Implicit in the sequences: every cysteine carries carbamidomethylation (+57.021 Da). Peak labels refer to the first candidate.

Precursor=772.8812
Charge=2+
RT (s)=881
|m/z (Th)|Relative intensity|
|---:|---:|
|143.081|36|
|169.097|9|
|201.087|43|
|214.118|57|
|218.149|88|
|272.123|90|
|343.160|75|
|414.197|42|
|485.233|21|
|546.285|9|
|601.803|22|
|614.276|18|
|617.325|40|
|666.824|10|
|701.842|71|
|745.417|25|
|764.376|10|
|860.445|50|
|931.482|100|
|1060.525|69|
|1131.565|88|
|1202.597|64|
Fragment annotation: 218.149 (y(2) +AK); 546.285 (y(6)); 617.325 (y(7) +A); 745.417 (y(8) +K); 860.445 (y(9) +D); 931.482 (y(10) +A); 1060.525 (y(11) +E); 1131.565 (y(12) +A); 1202.597 (y(13) +A); 601.803 (y(13)++); 701.842 (y(15)++ +AE); 143.081 (b(2) +AA); 214.118 (b(3) +A); 343.160 (b(4) +E); 414.197 (b(5) +A); 485.233 (b(6) +A); 614.276 (b(7) +E); 201.087 (int(AE)); 272.123 (int(AAE))
Best match: AAAEAAEADKAAAGEAK
Assignment confidence: 99%
Elemental formula: C63H105N19O26 | Monoisotopic mass: 1543.7478 Da | Error: +0.0 ppm | Backbone bonds with an ion: 11 of 16 | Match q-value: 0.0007 | Neutral mass: 1543.748 Da | Order not fixed by the main ion series: A12-E15, A16-K17

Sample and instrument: Proteins were subjected to digestion with trypsin. The spectra were recorded on Q Exactive.